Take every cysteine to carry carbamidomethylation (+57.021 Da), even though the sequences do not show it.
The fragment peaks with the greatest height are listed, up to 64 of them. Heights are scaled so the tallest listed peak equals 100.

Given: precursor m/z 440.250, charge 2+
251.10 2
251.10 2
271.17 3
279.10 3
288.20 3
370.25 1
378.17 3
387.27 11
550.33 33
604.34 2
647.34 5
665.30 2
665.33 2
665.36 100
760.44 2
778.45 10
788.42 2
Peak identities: [(288.20, "y2 +LR"), (387.27, "y3 +V"), (550.33, "y4 +Y"), (665.36, "y5 +D"), (778.45, "y6 +L"), (271.17, "y2-NH3"), (370.25, "y3-NH3"), (647.34, "y5-H2O"), (760.44, "y6-H2O"), (279.10, "int DY"), (378.17, "int DYV")]
Suggested sequence: TLDYVLR - almost certain, 99%
Modifications: none; Molecular formula: C40H66N10O12; Intensity explained: 94%; Backbone bonds with an ion: 5 of 6; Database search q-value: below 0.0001; Protein match: Outer membrane protein assembly factor BamA (bamA, A0A0H3C9L0); Location: 376-382

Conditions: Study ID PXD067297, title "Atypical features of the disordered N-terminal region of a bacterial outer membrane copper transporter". Biological source: Caulobacter vibrioides NA1000. The sample: strain: NA1000; medium: PYE. Protein cleavage by trypsin. Spectra from timsTOF Pro.